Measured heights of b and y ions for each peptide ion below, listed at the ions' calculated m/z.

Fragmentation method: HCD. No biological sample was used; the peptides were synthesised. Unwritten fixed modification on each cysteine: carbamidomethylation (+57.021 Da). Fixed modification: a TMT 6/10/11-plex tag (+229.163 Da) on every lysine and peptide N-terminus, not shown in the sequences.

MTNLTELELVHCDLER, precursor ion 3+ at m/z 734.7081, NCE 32
175.119 : 25.0 y1,
304.162 : 4.0 y2,
361.211 : 4.0 b1,
415.185 : 60.0 y6++,
417.246 : 24.0 y3,
462.258 : 3.0 b2,
464.719 : 18.0 y7++,
521.261 : 15.0 y8++,
532.273 : 10.0 y4,
576.301 : 25.0 b3,
585.782 : 8.0 y9++,
642.324 : 11.0 y10++,
689.385 : 31.0 b4,
692.303 : 46.0 y5,
755.910 : 8.0 b11++,
790.433 : 24.0 b5,
829.362 : 100.0 y6,
835.926 : 4.0 b12++,
893.439 : 16.0 b13++,
919.476 : 86.0 b6,
928.431 : 56.0 y7,
949.981 : 4.0 b14++,
1014.503 : 13.0 b15++,
1032.560 : 18.0 b7,
1041.515 : 31.0 y8,
1161.602 : 48.0 b8,
1170.557 : 20.0 y9,
1274.686 : 18.0 b9,
1283.641 : 10.0 y10,
1373.755 : 14.0 b10,
1412.684 : 4.0 y11,
1513.732 : 4.0 y12

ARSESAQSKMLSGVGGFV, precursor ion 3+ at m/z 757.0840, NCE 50
118.086 : 74.5 y1,
265.155 : 98.9 y2,
301.207 : 87.8 b1,
337.195 : 41.1 b4++,
380.711 : 35.5 b5++,
457.308 : 54.4 b2,
480.259 : 53.3 b7++,
523.775 : 24.4 b8++,
673.383 : 63.3 b4,
702.404 : 100.0 b9++,
760.415 : 36.7 b5,
767.924 : 50.0 b10++,
831.452 : 48.9 b6,
867.982 : 25.6 b12++,
896.493 : 36.7 b13++,
959.511 : 32.2 b7,
1046.543 : 95.6 b8

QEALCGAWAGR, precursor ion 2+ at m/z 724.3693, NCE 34
175.119 : 71.0 y1,
232.140 : 20.0 y2,
303.178 : 21.0 y3,
358.229 : 100.0 b1,
487.271 : 94.0 b2,
489.257 : 19.0 y4,
558.308 : 67.0 b3,
560.294 : 10.0 y5,
617.315 : 30.0 y6,
671.393 : 55.0 b4,
777.346 : 36.0 y7,
831.423 : 22.0 b5,
888.445 : 29.0 b6,
890.430 : 23.0 y8,
959.482 : 83.0 b7,
961.467 : 51.0 y9,
1090.510 : 48.0 y10,
1145.561 : 17.0 b8,
1216.598 : 10.0 b9,
1273.620 : 16.0 b10

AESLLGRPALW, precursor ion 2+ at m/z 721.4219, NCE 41
205.097 : 27.0 y1,
301.207 : 38.0 b1,
318.181 : 26.0 y2,
389.218 : 1.0 y3,
430.250 : 45.0 b2,
478.790 : 45.0 b7++,
486.271 : 23.0 y4,
517.282 : 63.0 b3,
562.835 : 12.0 b9++,
619.377 : 8.0 b10++,
630.366 : 100.0 b4,
642.372 : 5.0 y5,
699.394 : 14.0 y6,
743.450 : 45.0 b5,
800.472 : 23.0 b6,
812.478 : 11.0 y7,
925.562 : 8.0 y8,
956.573 : 3.0 b7,
1012.594 : 29.0 y9,
1053.625 : 4.0 b8,
1124.662 : 2.0 b9,
1141.636 : 17.0 y10

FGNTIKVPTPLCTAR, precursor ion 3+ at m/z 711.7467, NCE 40
175.119 : 47.0 y1,
246.156 : 8.0 y2,
347.204 : 7.0 y3,
359.189 : 2.0 y6++,
377.239 : 21.0 b1,
434.260 : 10.0 b2,
507.234 : 8.0 y4,
548.303 : 23.0 b3,
560.350 : 96.0 b6++,
609.884 : 47.0 b7++,
620.318 : 3.0 y5,
649.351 : 34.0 b4,
686.403 : 10.0 y10++,
708.934 : 27.0 b9++,
717.371 : 31.0 y6,
742.945 : 4.0 y11++,
762.435 : 23.0 b5,
793.469 : 4.0 y12++,
814.003 : 5.0 b11++,
818.419 : 7.0 y7,
850.490 : 2.0 y13++,
879.001 : 7.0 y14++,
894.018 : 1.0 b12++,
915.472 : 100.0 y8,
944.542 : 4.0 b13++,
980.061 : 6.0 b14++,
1014.540 : 25.0 y9,
1119.693 : 5.0 b6,
1218.761 : 4.0 b7,
1371.798 : 7.0 y10,
1484.882 : 1.0 y11,
1585.930 : 1.0 y12

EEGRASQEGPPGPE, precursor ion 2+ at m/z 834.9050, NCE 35
245.113 : 79.0 y2,
302.135 : 11.0 y3,
359.213 : 28.0 b1,
399.187 : 49.0 y4,
488.255 : 23.0 b2,
494.256 : 9.0 b7++,
496.240 : 100.0 y5,
545.277 : 41.0 b3,
553.262 : 27.0 y6,
558.778 : 29.0 b8++,
587.289 : 37.0 b9++,
635.815 : 52.0 b10++,
682.304 : 2.0 y7,
684.341 : 20.0 b11++,
701.378 : 6.0 b4,
712.852 : 20.0 b12++,
761.378 : 7.0 b13++,
772.415 : 5.0 b5,
859.447 : 5.0 b6,
987.506 : 8.0 b7,
1116.548 : 25.0 b8,
1173.570 : 31.0 b9,
1181.555 : 9.0 y12,
1270.623 : 4.0 b10,
1310.597 : 5.0 y13,
1424.697 : 4.0 b12

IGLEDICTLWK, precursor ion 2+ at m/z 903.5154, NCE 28
343.254 : 52.0 b1,
376.276 : 55.0 y1,
400.276 : 18.0 b2,
513.360 : 21.0 b3,
562.355 : 54.0 y2,
642.402 : 25.0 b4,
675.439 : 16.0 y3,
757.429 : 100.0 b5,
776.487 : 16.0 y4,
870.513 : 30.0 b6,
936.517 : 33.0 y5,
1030.544 : 10.0 b7,
1049.602 : 58.0 y6,
1131.592 : 11.0 b8,
1164.628 : 20.0 y7,
1244.676 : 31.0 b9,
1293.671 : 15.0 y8,
1430.755 : 17.0 b10,
1463.777 : 37.0 y10